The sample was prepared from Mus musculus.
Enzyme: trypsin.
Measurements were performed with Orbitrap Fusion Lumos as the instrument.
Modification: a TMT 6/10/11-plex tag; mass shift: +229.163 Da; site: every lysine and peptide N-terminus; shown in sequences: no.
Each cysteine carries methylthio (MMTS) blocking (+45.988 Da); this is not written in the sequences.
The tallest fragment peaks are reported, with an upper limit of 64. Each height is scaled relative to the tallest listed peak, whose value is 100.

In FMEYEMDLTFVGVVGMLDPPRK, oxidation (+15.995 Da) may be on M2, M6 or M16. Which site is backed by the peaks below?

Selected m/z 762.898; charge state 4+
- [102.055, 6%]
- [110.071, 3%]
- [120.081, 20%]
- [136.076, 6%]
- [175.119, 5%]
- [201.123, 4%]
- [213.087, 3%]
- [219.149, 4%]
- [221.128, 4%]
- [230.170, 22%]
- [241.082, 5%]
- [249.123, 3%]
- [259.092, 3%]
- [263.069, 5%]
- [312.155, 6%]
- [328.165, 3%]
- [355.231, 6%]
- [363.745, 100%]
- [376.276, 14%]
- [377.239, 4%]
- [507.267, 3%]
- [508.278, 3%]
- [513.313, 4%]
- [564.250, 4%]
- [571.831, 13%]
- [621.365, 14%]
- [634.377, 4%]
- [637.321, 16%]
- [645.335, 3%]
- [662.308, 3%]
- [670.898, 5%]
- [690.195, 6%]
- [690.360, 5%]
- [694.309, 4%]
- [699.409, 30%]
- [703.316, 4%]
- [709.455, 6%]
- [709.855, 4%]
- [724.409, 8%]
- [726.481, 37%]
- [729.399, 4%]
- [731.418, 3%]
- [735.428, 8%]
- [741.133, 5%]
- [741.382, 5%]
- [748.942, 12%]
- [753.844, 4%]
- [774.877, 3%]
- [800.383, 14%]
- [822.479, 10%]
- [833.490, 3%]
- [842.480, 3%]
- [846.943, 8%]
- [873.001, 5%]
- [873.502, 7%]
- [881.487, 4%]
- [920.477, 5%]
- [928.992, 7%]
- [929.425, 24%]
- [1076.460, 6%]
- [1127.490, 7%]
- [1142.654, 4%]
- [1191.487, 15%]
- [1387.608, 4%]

It is M6, and not M2, that fits b3 at 637.321, b4 at 800.383 and b5 at 929.425. It is M6, and not M16, that fits y9(2+) at 621.365, y11(2+) at 699.409 and b7 at 1191.487. Assigned site M6: FMEYEM[+15.9949]DLTFVGVVGMLDPPRK.

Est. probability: 99%
Explained peaks:
m/z 102.055: imm E
m/z 120.081: imm F
m/z 136.076: imm Y
m/z 213.087: DP internal
m/z 221.128: TF-28 internal
m/z 230.170: cleaved tag
m/z 249.123: TF internal
m/z 263.069: M[+15.9949]D internal
m/z 355.231: y4-17(2+)
m/z 363.745: y4(2+)
m/z 376.276: y1
m/z 377.239: b1
m/z 508.278: b2
m/z 571.831: y8(2+)
m/z 621.365: y9(2+)
m/z 637.321: b3
m/z 670.898: y10(2+)
m/z 699.409: y11(2+)
m/z 709.455: y4-17
m/z 726.481: y4
m/z 748.942: y12(2+)
m/z 800.383: b4
m/z 822.479: y13(2+)
m/z 873.001: y14(2+)
m/z 873.502: y14(2+) isotope
m/z 929.425: b5
m/z 1076.460: b6
m/z 1127.490: b7-64
m/z 1142.654: y8
m/z 1191.487: b7
m/z 1387.608: b9-18